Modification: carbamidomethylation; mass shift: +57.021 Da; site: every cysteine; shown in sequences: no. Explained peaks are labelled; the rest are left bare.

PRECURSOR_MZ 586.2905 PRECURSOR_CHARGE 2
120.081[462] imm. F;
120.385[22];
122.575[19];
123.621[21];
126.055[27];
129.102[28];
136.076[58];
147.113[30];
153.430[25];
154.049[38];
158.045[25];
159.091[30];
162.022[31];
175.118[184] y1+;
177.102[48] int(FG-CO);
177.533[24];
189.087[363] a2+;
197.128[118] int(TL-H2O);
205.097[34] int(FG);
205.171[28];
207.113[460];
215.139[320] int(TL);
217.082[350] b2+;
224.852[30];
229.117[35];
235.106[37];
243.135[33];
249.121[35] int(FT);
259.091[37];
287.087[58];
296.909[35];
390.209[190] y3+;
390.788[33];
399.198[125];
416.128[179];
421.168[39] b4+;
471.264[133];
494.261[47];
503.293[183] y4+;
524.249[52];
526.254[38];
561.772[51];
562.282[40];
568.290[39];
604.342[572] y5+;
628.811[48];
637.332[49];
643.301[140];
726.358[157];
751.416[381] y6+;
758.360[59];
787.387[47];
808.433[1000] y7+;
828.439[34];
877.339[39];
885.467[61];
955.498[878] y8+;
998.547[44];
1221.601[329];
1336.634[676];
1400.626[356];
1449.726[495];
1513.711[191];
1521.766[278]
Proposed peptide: SEFGFTLSQR (prob. 0.99)
Mods: none; Chemical formula: C52H78N14O17; Mass error: -0.4 ppm; Cleavages seen: 7 of 9; Organism: Trichoplusia ni

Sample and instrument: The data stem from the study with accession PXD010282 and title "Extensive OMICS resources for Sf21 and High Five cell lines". Species in the dataset: Spodoptera frugiperda and Trichoplusia ni. Sample details: strain: High Five; material: cells; extract: tryptic peptides, high pH reversed-phase prefractionated; method: MaxQuant Andromeda peak list, HCD FTMS. The digestion used trypsin. The peak lists were processed by MaxQuant, which moves fragments of known charge to their 1+ m/z.